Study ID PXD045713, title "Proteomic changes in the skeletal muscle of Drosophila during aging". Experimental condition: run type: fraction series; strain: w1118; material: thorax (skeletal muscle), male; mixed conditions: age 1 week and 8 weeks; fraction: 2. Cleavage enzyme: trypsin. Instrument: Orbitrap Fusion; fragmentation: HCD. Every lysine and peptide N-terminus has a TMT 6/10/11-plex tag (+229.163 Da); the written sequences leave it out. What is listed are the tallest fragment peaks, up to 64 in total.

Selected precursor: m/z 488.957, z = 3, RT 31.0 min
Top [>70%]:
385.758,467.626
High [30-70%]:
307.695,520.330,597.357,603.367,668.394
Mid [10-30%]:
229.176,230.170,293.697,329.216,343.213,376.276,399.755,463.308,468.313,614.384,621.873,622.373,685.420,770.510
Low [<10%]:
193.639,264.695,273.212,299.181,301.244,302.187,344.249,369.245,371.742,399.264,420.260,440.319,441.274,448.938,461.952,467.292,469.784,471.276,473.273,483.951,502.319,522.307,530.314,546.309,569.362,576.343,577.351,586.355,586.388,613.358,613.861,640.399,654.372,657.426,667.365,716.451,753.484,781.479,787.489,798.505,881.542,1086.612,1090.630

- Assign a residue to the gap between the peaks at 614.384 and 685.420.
  The difference is 71.036, which corresponds to alanine (A), residue mass 71.037.

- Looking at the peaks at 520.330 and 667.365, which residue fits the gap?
  The gap is 147.035, which matches methionine (M) with oxidation, residue mass 147.035.

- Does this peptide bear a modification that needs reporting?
  Yes. Mods: oxidation on M6.

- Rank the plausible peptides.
  RVEAIM(ox)GSK
Est. probability: 99%

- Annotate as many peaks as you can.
  376.276 [y1 +K], 463.308 [y2 +S], 520.330 [y3 +G], 667.365 [y4 +M(ox)], 193.639 [b1^2 +R], 614.384 [b3 +VE], 307.695 [b3^2], 685.420 [b4 +A], 343.213 [b4^2], 798.505 [b5 +I], 399.755 [b5^2], 473.273 [b6^2 +M(ox)], 502.319 [y3-H2O], 603.367 [y4-CH4SO], 716.451 [y5-CH4SO], 787.489 [y6-CH4SO], 468.313 [b2-NH3], 597.357 [b3-NH3], 299.181 [b3-NH3^2], 668.394 [b4-NH3], 781.479 [b5-NH3], 881.542 [b6-CH4SO], 586.388 [a3], 657.426 [a4], 770.510 [a5], 467.626 [precursor-CH4SO^3], 230.170 [intact tag]

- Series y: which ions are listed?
  y1, y2, y3 and y4.